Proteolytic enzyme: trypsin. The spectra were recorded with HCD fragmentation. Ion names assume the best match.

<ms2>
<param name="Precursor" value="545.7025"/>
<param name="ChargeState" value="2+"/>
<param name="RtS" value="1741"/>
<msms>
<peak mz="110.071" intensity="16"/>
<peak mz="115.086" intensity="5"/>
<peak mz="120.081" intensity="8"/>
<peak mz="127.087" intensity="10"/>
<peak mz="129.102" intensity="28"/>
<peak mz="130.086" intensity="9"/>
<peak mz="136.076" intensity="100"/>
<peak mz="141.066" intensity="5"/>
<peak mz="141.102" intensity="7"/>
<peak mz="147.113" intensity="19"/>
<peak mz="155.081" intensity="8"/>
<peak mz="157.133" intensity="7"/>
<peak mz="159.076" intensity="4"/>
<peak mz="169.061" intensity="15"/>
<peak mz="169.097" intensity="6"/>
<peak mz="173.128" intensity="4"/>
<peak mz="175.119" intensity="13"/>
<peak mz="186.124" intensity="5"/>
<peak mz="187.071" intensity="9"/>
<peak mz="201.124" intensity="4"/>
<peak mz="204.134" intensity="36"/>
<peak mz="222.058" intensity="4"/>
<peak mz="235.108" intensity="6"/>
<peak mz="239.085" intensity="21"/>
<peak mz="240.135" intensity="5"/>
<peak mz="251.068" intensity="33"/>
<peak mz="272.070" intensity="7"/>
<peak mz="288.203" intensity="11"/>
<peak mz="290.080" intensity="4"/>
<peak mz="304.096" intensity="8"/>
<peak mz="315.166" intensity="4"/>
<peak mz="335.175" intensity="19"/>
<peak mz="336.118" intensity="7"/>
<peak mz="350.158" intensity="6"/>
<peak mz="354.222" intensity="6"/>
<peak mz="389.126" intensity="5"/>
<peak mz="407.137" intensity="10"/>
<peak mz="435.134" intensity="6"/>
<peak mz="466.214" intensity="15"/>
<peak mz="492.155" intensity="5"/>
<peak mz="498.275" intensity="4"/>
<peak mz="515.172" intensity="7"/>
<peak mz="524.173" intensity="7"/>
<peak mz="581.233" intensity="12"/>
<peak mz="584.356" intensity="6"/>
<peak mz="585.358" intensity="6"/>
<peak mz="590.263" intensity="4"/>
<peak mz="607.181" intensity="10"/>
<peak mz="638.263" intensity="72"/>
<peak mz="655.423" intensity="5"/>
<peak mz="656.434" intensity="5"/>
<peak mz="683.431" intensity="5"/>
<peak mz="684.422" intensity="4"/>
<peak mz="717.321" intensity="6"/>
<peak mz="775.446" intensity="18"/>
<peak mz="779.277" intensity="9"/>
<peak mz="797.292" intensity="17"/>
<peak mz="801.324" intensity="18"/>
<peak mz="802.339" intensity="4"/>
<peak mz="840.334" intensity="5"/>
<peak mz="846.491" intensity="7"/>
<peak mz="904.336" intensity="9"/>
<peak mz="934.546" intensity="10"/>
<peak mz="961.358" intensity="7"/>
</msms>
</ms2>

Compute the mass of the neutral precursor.
It is 1089.390 Da, since (m/z − 1.00728) × 2 gives that value.

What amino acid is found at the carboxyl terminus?
Residue: lysine (K).

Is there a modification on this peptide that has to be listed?
No modification to report.

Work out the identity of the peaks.
147.113 is y1 +K | 204.134 is y2 +G | 335.175 is y3 +M | 466.214 is y4 +M | 638.263 is y6 +GD | 801.324 is y7 +Y | 904.336 is y8 +C | 961.358 is y9 +G | 187.071 is b2 +EG | 290.080 is b3 +C | 129.102 is y1-H2O | 130.086 is y1-NH3 | 186.124 is y2-H2O | 169.061 is b2-H2O | 272.070 is b3-H2O | 435.134 is b4-H2O | 492.155 is b5-H2O | 607.181 is b6-H2O | 159.076 is a2 | 304.096 is internal GDM | 336.118 is internal YGD | 136.076 is Y immonium

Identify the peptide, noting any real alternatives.
  EGCYGDMMGK (0.99)

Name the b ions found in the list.
b2 and b3.

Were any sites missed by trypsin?
Missed cleavages: none.